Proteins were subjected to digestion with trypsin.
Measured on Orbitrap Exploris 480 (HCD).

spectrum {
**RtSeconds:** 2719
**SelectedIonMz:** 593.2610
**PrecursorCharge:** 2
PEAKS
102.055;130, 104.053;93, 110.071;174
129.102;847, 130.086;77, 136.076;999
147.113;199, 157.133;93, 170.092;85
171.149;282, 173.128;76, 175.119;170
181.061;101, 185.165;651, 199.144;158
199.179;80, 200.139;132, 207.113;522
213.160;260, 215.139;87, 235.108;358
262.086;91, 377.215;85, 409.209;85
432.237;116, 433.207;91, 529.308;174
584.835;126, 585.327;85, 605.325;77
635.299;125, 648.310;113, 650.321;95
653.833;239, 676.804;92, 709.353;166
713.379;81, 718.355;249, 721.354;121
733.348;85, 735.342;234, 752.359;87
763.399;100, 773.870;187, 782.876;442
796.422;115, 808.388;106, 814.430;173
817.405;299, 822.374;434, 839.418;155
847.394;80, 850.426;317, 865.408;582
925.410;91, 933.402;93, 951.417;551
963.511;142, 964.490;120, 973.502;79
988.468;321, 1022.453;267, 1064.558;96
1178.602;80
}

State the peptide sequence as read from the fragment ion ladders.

In neutral form, the 2+ precursor at m/z 593.2610 has a mass of 1184.507 Da.

y-ion series, C-terminus onward, starting at 19.018 (water plus a proton):
y1 175.119: +156.101 = R
y3 432.237: +257.118 = perhaps A + W, or E + K, or E + Q (order unknown)
y5 648.310: +216.073 = perhaps D + T, or E + S (order unknown)
y6 735.342: +87.032 = S
y7 822.374: +87.032 = S
y8 951.417: +129.043 = E
y9 1022.453: +71.036 = A
From the last y ion to the whole peptide (MH+): 163.06 = Y

Sequence with mass gaps: YAESS<gap 216.073><gap 257.118>R.

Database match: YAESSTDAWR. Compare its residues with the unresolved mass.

The gap of 216.073 is TD, calculated 216.075.
The gap of 257.118 is AW, calculated 257.116.
Calculated mass 1184.510 Da; observed 1184.507 Da.

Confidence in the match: 0.99
Peak identities: y_1 at 175.119, y_3 at 432.237, y_5 at 648.310, y_6 at 735.342, y_7 at 822.374, y_8 at 951.417, y_9 at 1022.453, b_2 at 235.108, y_8-H2O at 933.402, a_2 at 207.113, imm(E) at 102.055, imm(Y) at 136.076
Probable second peptide in the scan: VLEEGANTLSKEETTR/3 at m/z 592.97, with b_2 at 213.160, y_3 at 377.215, y_5 at 635.299, y_6 at 763.399, y_7 at 850.426, y_8 at 963.511, y_9 at 1064.558, y_10 at 1178.602